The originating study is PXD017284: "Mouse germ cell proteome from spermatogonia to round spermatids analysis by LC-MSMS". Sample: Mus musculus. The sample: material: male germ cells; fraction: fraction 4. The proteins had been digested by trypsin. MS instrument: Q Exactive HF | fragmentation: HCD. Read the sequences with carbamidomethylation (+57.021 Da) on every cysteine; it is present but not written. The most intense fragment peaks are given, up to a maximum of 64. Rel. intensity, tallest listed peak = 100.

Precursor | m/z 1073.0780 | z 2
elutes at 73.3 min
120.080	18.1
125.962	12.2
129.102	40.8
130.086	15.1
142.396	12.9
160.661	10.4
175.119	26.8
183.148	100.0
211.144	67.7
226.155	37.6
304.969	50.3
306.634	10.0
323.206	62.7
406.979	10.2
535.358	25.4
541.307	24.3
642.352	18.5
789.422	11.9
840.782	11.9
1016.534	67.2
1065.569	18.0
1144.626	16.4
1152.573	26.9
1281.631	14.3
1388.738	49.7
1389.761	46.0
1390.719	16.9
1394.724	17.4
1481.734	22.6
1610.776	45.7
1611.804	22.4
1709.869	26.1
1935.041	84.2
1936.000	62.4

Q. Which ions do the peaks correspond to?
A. 120.08 imm. F, 175.12 y1, 183.15 a2, 211.14 b2, 226.16 int. PK, 323.21 int. PPK, 535.36 b5, 541.31 y5, 642.35 y6, 789.42 y7, 1016.53 y18^2, 1065.57 y9, 1281.63 y11, 1394.72 y12, 1709.87 y15

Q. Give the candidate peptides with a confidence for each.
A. {"LPPKVESLESLYFTPTPAR": "99%"}

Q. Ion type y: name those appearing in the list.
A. y1, y5, y6, y7, y9, y11, y12, y15 and y18.

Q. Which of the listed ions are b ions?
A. b2 and b5.

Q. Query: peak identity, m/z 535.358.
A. Identity of m/z 535.358: b5 - the first 5 residues (LPPKV), charge 1+.

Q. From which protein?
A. Nuclear mitotic apparatus protein 1 (Numa1, E9Q7G0), residues 1745 to 1763.